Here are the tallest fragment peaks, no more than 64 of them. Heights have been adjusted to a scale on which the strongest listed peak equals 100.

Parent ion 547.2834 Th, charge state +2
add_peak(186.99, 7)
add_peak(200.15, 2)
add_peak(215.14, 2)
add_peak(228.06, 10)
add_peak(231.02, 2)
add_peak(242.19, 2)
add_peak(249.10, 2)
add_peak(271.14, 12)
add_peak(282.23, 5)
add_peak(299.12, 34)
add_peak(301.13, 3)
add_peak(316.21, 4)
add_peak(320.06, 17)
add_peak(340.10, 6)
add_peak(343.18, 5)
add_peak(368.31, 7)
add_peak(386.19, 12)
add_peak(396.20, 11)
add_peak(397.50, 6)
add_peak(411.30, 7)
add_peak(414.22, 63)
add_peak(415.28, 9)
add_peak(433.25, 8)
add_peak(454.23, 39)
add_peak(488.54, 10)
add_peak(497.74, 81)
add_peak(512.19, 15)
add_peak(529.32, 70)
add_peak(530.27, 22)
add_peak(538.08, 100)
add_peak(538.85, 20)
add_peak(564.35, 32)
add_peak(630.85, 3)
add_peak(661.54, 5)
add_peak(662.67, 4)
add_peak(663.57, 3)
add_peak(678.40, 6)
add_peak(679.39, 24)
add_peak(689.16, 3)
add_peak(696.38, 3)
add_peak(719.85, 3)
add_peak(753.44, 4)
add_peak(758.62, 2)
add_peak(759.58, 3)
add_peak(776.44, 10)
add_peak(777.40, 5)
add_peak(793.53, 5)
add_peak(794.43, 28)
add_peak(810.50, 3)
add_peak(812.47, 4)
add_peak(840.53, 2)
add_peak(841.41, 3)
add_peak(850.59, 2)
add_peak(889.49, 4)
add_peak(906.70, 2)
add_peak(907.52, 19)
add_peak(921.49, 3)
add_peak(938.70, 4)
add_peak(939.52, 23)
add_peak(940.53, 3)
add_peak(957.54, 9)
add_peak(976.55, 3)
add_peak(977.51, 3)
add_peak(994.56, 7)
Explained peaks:
564.35: y4
679.39: y5
794.43: y6
907.52: y7
454.23: y7^2
994.56: y8
497.74: y8^2
415.28: b4
696.38: b6
810.50: b7
939.52: b8
776.44: y6-H2O
889.49: y7-H2O
976.55: y8-H2O
282.23: b3-H2O
512.19: b5-H2O
678.40: b6-H2O
921.49: b8-H2O
538.08: precursor-H2O^2
940.53: b8 iso1
Peptide call: VSIDDR[Label:13C(6)15N(4)]NEK[Label:13C(6)15N(2)]
How sure: 0.99
Theoretical neutral mass: 1092.5530 Da | Precursor error: -0.7 ppm | Share of listed intensity explained: 50% | Protein's organism: Staphylococcus aureus | Observed mass: 1092.552 Da | Residues whose order the peaks leave open: none

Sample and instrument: Sample origin: Staphylococcus aureus subsp. aureus str. Newman. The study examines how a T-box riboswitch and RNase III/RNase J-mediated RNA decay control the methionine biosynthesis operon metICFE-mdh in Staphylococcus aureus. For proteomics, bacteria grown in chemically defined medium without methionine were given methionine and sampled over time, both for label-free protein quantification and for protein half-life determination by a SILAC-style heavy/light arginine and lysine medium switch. Sample conditions: strain: Newman; material: cells; medium: chemically defined medium without methionine; treatment: methionine addition after methionine deprivation; dose: 10 mM methionine. The peptides come from proteins digested with trypsin. Fragments were measured at unit resolution, so match them within 0.5 m/z.